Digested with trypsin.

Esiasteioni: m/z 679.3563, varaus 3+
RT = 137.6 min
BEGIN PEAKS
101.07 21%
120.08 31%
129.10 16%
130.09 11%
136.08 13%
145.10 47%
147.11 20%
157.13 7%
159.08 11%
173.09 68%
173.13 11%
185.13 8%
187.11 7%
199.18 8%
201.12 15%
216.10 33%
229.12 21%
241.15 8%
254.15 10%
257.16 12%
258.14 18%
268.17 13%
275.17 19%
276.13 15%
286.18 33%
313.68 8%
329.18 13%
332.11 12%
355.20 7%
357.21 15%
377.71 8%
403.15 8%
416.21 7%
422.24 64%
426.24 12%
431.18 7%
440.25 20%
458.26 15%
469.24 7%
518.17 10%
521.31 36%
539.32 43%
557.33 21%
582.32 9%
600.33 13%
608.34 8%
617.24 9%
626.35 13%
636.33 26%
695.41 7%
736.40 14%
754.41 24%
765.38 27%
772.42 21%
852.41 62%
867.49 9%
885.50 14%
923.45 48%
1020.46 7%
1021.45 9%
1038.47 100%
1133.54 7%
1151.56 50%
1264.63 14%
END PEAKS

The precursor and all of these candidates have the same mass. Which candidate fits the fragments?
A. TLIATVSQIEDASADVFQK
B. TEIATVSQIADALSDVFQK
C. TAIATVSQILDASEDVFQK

The answer is TAIATVSQILDASEDVFQK, option C. Matches (b and y ions) = 5 for A, 5 for B and 18 for C.

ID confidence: very high
Marked peaks: 147.11 y1, 275.17 y2, 422.24 y3, 521.31 y4, 636.33 y5, 765.38 y6, 852.41 y7, 923.45 y8, 1038.47 y9, 1151.56 y10, 1264.63 y11, 173.09 b2, 286.18 b3, 357.21 b4, 458.26 b5, 557.33 b6, 772.42 b8, 885.50 b9, 129.10 y1-H2O, 130.09 y1-NH3, 257.16 y2-H2O, 258.14 y2-NH3, 1020.46 y9-H2O, 1021.45 y9-NH3, 1133.54 y10-H2O, 268.17 b3-H2O, 440.25 b5-H2O, 539.32 b6-H2O, 626.35 b7-H2O, 754.41 b8-H2O, 867.49 b9-H2O, 145.10 a2, 157.13 int AI-CO, 159.08 int AS, 173.13 int TV-CO, 185.13 int AI, 187.11 int VS, 201.12 int TV, 216.10 int SQ, 229.12 int LD, 276.13 int FQ, 329.18 int SQI, 332.11 int SED, 403.15 int DASE, 416.21 int TVSQ, 431.18 int SEDV, 101.07 Q immonium, 120.08 F immonium